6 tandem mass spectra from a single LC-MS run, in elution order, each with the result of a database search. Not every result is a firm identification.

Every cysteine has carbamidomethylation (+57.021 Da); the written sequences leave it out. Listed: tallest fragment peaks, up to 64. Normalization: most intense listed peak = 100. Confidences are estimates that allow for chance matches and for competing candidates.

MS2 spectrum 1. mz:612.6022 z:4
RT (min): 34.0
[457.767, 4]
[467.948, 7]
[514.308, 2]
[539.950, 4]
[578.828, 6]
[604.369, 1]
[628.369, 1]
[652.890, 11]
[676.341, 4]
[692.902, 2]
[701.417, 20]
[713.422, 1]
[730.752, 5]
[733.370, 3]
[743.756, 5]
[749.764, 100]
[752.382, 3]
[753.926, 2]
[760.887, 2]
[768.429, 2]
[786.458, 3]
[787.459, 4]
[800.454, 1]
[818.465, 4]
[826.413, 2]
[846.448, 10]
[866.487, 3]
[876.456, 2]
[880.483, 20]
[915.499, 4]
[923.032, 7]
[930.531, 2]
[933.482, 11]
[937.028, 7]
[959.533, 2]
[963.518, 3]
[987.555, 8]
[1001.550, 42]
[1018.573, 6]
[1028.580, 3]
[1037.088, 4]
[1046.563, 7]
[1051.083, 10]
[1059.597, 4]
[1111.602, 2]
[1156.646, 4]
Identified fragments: y6 at 713.422; y11 2+ at 604.369; y12 2+ +P at 652.890; y13 2+ +P at 701.417; y13 3+ at 467.948; y15 2+ +GI at 786.458; y20 3+ at 730.752; y21 3+ +G at 749.764; y22 3+ +I at 787.459; b8 at 876.456; b9 +G at 933.482; b10 +I at 1046.563; b16 2+ at 818.465; b20 2+ at 1037.088; y13-NH3 2+ at 692.902; b20-NH3 2+ at 1028.580; a10 at 1018.573
Peptide candidates:
* SIGSFRLDGIPPAPR[Methyl]GVPQIEVK | 0.45
* SLGSFRLDGIPPAPR[Methyl]GVPQIEVK | 0.45
* other | 0.10

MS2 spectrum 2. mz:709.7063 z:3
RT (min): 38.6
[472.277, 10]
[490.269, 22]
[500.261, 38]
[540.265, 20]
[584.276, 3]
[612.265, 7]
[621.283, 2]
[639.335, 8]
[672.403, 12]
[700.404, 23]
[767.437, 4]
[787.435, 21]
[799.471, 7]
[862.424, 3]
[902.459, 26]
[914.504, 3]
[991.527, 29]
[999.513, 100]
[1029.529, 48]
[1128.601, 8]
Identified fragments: y7 at 672.403; y8 +N[Deamidated] at 787.435; y9 +D at 902.459; y10 +P at 999.513; y10 2+ at 500.261; b4 at 490.269; b6 +PL at 700.404; b7 +V at 799.471; b8 +D at 914.504; b9 +D at 1029.529; b10 +V at 1128.601; int PLVDD at 540.265; int PDN[Deamidated]GNL at 612.265; int PLVDDV at 639.335
Peptide candidates:
* DFKVPLVDDVPDN[Deamidated]GNLIGAK | 0.85
* other | 0.15
PTMs: deamidation on N13; Share of listed intensity explained: 87%; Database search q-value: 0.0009; Residues whose order the peaks leave open: D1-V4, P5-L6, G14-K20

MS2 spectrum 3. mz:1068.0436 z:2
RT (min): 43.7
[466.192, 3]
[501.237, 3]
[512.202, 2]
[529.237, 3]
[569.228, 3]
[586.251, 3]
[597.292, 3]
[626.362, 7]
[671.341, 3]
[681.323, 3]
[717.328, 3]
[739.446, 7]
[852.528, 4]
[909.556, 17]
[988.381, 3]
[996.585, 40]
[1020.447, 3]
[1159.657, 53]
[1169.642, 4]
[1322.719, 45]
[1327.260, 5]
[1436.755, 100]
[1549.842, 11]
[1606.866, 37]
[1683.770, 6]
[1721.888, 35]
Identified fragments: y6 at 626.362; y7 +I at 739.446; y8 +L at 852.528; y9 +G at 909.556; y10 +S at 996.585; y11 +Y at 1159.657; y12 +Y at 1322.719; y13 +N at 1436.755; y14 +I at 1549.842; y15 +G at 1606.866; y16 +D at 1721.888; b6 at 586.251; b5-NH3 at 512.202; b6-NH3 at 569.228; b7-H2O at 681.323
Peptide candidates:
* GINEDGINYYSGLID[Dehydrated]GLIAR | 0.80
* other | 0.20

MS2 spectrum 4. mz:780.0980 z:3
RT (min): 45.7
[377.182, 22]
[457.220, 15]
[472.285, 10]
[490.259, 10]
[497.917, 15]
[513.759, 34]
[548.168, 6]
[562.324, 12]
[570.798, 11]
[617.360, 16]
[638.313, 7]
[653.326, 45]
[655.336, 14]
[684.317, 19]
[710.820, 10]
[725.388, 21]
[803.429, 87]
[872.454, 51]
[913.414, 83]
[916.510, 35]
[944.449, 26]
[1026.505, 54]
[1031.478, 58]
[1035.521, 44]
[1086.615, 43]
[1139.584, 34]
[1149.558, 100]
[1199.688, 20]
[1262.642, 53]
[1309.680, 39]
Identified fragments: y7 at 617.360; y9 +GE at 803.429; y10 +I at 916.510; y12 +GL at 1086.615; y13 +L at 1199.688; b8 at 913.414; b8 2+ at 457.220; b9 +I at 1026.505; b9 2+ at 513.759; b10 +L at 1139.584; b12 +LG at 1309.680; b12 2+ at 655.336; b6-H2O at 638.313
Peptide candidates:
* HNFVGTEQILLGLIGEGTGIAAK | 0.90
PTMs: none; Share of listed intensity explained: 48%; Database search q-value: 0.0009; Termini: one end was not made by the enzyme; Residues whose order the peaks leave open: H1-Q8, G15-E16, G17-K23

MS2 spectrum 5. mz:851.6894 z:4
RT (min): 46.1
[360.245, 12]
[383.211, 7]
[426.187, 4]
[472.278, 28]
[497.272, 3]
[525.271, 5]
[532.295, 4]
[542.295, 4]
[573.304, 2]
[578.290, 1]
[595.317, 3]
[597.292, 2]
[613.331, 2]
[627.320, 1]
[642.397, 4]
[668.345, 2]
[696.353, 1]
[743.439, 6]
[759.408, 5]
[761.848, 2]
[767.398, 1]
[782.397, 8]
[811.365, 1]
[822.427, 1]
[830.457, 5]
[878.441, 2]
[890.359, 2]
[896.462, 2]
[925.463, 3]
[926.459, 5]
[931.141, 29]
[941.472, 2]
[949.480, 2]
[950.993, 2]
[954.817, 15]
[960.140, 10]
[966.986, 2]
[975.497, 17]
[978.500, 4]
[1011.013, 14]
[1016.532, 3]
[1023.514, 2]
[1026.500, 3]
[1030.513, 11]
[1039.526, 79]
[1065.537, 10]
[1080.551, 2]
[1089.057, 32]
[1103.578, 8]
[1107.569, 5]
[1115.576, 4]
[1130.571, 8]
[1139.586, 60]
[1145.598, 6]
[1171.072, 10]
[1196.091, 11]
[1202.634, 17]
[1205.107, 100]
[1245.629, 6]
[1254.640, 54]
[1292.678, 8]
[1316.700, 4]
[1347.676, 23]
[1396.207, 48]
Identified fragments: y7 at 759.408; y8 +A at 830.457; y11 +PAF at 1145.598; y11 2+ at 573.304; y12 +F at 1292.678; y14 2+ +RD at 782.397; y18 2+ at 975.497; y19 2+ +A at 1011.013; y20 2+ +G at 1039.526; y21 2+ +V at 1089.057; y22 2+ +T at 1139.586; y23 2+ +M at 1205.107; y24 2+ +V at 1254.640; y25 2+ +W at 1347.676; y26 2+ +P at 1396.207; y26 3+ at 931.141; y27 3+ +A at 954.817; b6 at 542.295; b7 +A at 613.331; b9 +PW at 896.462; y18-NH3 2+ at 966.986; y20-H2O 2+ at 1030.513; y21-NH3 2+ at 1080.551; y22-H2O 2+ at 1130.571; y23-H2O 2+ at 1196.091; y24-H2O 2+ at 1245.629; b6-NH3 at 525.271; b7-H2O at 595.317; b10-NH3 at 978.500; int PWV at 383.211
Peptide candidates:
* ASVANVAPWVMTVGAGTLDRDFPAFANLGN[Deamidated]GKR | 0.75
* ASVANVAPWVMTVGAGTLDRDFPAFAN[Deamidated]LGNGKR | 0.15

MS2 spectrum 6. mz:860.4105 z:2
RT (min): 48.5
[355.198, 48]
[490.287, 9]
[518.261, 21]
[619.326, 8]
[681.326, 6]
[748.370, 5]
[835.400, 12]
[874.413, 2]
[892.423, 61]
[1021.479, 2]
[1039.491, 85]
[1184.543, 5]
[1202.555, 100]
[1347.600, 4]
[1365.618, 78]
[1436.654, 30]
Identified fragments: y4 at 490.287; y5 +E at 619.326; y6 +E at 748.370; y7 +S at 835.400; y8 +G at 892.423; y9 +F at 1039.491; y10 +Y at 1202.555; y11 +Y at 1365.618; y12 +A at 1436.654; b4 at 355.198; b5 +Y at 518.261; b6 +Y at 681.326; y8-H2O at 874.413; y9-H2O at 1021.479; y10-H2O at 1184.543; y11-H2O at 1347.600
Peptide candidates:
* [Formyl]-ALAAYYFGSEEAMIR | 0.90
PTMs: formylation on the N-terminus; Share of listed intensity explained: 100%; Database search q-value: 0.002; Residues whose order the peaks leave open: A1-A3, A12-R15

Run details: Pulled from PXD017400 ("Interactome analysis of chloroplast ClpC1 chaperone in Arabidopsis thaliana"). Sample origin: Arabidopsis thaliana. Sample details: material: rosette leaf, StrepTactin affinity eluate. Protein digestion was performed with trypsin. The instrument used was Q Exactive.